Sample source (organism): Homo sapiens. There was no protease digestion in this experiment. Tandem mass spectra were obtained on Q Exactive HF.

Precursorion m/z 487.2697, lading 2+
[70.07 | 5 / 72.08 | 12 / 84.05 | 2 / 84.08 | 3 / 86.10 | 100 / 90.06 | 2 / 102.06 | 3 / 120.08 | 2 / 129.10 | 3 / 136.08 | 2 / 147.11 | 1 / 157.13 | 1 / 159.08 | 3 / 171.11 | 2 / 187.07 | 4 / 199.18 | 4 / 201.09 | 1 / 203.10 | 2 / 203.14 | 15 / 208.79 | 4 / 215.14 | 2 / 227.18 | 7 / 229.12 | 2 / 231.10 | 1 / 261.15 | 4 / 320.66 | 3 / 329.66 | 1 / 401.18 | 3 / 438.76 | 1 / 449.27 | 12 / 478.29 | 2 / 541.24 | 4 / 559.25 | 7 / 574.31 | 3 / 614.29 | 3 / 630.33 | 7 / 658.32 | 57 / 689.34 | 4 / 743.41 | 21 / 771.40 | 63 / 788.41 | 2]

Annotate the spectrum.
| m/z | ion |
|---|---|
| 72.08 | imm(V) |
| 84.05 | imm(E-H2O) |
| 86.10 | imm(L/I) |
| 90.06 | y1 |
| 102.06 | imm(E) |
| 159.08 | int(GT) |
| 199.18 | int(LL-CO) |
| 203.14 | y2 |
| 227.18 | int(LL) |
| 320.66 | b6-H2O++ |
| 329.66 | b6++ |
| 401.18 | b3 |
| 541.24 | b5-H2O |
| 559.25 | b5 |
| 630.33 | a6 |
| 658.32 | b6 |
| 743.41 | a7 |
| 771.40 | b7 |

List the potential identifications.
REDGTVLLA, probability 0.99

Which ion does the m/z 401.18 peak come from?
The ion at m/z 401.18 is b3, corresponding to the first 3 residues (RED), charge 1+.

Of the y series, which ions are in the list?
y1 and y2.

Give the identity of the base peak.
That's imm(L/I) at m/z 86.10, in other words the immonium ion of leucine or isoleucine.

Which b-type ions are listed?
b3, b5, b6 and b7.